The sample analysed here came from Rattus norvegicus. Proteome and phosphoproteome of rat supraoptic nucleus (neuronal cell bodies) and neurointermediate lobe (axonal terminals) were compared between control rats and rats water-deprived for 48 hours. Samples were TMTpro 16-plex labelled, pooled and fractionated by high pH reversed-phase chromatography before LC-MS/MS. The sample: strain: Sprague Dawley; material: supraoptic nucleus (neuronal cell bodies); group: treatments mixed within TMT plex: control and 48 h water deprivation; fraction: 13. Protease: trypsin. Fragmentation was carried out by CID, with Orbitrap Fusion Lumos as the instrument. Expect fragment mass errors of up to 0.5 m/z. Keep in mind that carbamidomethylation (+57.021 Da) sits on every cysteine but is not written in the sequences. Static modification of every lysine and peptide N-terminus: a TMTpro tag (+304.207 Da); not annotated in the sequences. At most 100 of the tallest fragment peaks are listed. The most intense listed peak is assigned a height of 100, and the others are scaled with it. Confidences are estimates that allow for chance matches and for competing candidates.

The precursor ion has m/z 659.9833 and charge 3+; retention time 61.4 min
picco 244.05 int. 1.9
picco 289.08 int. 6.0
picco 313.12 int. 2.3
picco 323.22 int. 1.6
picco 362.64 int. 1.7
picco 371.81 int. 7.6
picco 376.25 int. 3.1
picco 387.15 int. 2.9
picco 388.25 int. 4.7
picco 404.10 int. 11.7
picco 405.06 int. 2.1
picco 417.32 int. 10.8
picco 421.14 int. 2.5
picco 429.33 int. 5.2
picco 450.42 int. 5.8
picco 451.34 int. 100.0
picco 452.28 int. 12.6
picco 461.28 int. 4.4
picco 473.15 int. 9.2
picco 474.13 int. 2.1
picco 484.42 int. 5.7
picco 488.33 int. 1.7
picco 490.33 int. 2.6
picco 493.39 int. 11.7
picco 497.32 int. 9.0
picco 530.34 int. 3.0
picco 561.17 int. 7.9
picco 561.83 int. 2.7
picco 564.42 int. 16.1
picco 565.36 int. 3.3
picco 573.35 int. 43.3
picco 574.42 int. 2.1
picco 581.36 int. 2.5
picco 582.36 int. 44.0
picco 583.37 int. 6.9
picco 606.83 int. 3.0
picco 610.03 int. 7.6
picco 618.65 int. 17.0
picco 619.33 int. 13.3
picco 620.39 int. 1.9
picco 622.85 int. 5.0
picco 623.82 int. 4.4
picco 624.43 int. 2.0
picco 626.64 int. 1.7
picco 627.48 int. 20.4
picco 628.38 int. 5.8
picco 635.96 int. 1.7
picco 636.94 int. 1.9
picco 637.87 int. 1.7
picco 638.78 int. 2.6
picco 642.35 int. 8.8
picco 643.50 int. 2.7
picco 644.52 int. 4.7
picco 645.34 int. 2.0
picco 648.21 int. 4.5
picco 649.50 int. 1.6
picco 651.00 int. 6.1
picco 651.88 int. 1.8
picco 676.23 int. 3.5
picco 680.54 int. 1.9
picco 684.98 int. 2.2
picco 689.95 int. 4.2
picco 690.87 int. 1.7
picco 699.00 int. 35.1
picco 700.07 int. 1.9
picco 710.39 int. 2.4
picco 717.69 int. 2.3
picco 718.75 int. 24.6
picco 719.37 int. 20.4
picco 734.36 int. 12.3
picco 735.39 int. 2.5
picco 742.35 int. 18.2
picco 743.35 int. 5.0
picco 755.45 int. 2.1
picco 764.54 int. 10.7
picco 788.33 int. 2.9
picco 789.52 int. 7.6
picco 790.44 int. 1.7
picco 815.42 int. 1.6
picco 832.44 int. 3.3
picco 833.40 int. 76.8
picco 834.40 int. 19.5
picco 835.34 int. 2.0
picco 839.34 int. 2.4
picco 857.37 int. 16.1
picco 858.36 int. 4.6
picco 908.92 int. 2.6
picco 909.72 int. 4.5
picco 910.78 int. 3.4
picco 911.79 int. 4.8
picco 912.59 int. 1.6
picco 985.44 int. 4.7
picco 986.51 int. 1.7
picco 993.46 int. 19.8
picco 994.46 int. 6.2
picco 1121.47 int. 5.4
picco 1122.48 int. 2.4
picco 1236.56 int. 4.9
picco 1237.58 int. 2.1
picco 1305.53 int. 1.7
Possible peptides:
  ANEDVCQDCMK, very strong, 99%
Molecular formula: C67[13C]14H134N18[15N]4O28S3
Calculated monoisotopic mass: 1976.9251 Da
Protein match: Prosaposin (Psap, P10960)
Position in protein: 192-202
Organism: Rattus norvegicus
Residues whose order the peaks leave open: none
What each peak is:
  451.34 y1
  582.36 y2
  742.35 y3
  857.37 y4
  985.44 y5
  493.39 y5++
  573.35 y6++
  622.85 y7++
  376.25 b1
  490.33 b2
  619.33 b3
  734.36 b4
  833.40 b5
  417.32 b5++
  993.46 b6
  497.32 b6++
  1121.47 b7
  1236.56 b8
  618.65 b8++
  699.00 b9++
  764.54 b10++
  564.42 y6-H2O++ or y2-H2O
  452.28 y1 isotope
  583.37 y2 isotope
  620.39 b3 isotope
  735.39 b4 isotope
  743.35 y3 isotope
  834.40 b5 isotope
  858.36 y4 isotope
  986.51 y5 isotope
  994.46 b6 isotope
  1122.48 b7 isotope
  1237.58 b8 isotope